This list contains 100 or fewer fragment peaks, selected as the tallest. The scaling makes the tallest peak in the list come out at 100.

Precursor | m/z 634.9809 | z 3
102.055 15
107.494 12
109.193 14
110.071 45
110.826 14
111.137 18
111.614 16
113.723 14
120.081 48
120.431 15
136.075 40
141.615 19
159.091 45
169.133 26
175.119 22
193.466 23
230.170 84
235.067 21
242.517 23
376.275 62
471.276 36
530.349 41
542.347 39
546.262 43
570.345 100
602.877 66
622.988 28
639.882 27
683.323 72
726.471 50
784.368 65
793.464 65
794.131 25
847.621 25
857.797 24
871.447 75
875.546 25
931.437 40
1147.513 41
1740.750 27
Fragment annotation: 175.119 y(1), 546.262 y(5), 683.323 y(6), 784.368 y(7), 931.437 y(8), 1147.513 y(10), 471.276 b(3), 570.345 b(4), 871.447 b(6), 542.347 a(4), 102.055 Imm-E, 110.071 Imm-H, 120.081 Imm-F, 159.091 Imm-W, 230.170 intact tag
Assignment: (tmt)-GPSVWDTFTHQGGER
Estimated confidence: near certain
Modified residues: a TMT 6/10/11-plex tag on the N-terminus; Molecular formula: C81[13C]4H124N23[15N]O26; Calculated monoisotopic mass: 1901.9223 Da; Precursor error: -0.8 ppm; Share of listed intensity explained: 52%; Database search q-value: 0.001; From protein: Glucosylceramidase beta 3 (gene/pseudogene) (GBA3, A0ABI7ZG03); Protein's organism: Felis catus; Residues whose order the peaks leave open: G1-S3, Q11-E14

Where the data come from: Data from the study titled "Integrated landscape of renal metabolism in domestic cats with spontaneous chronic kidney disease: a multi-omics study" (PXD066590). The sample analysed here came from Felis catus. Conditions of this sample: material: kidney medulla. Digestion: trypsin. Run on Orbitrap Fusion Lumos.